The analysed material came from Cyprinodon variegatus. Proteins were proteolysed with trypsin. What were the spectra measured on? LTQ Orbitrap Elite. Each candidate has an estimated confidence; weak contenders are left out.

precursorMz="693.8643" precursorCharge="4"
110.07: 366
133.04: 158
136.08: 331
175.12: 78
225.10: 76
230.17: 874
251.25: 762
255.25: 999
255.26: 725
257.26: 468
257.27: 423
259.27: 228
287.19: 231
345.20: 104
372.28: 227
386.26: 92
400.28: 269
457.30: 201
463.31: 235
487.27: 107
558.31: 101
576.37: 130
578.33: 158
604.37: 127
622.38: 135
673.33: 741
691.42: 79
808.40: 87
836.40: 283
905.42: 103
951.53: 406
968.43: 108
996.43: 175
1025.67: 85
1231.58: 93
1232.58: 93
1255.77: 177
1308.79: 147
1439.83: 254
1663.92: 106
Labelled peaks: 463.31 -> y(2); 578.33 -> y(3); 691.42 -> y(4); 951.53 -> y(6); 1308.79 -> y(7); 1439.83 -> y(8); 1663.92 -> y(10); 487.27 -> b(2); 558.31 -> b(3); 673.33 -> b(4); 836.40 -> b(5); 996.43 -> b(6); 808.40 -> a(5); 968.43 -> a(6); 110.07 -> imm(H); 133.04 -> imm(C(cam)); 136.08 -> imm(Y); 230.17 -> tag ion
First choice: [TMT6plex]-EQADYC[Carbamidomethyl]LSHMK[TMT6plex]PYLDSK[TMT6plex], 99%
Modifications: a TMT 6/10/11-plex tag on the N-terminus, carbamidomethylation on C6, a TMT 6/10/11-plex tag on K11 and a TMT 6/10/11-plex tag on K17
Formula: C114[13C]12H197N26[15N]3O36S2
Bond coverage: 12 of 16
From protein: EF-hand domain-containing protein (A0A3Q2FM16)
Position in protein: 367-383
Protein's organism: Cyprinodon variegatus
Observed mass: 2771.428 Da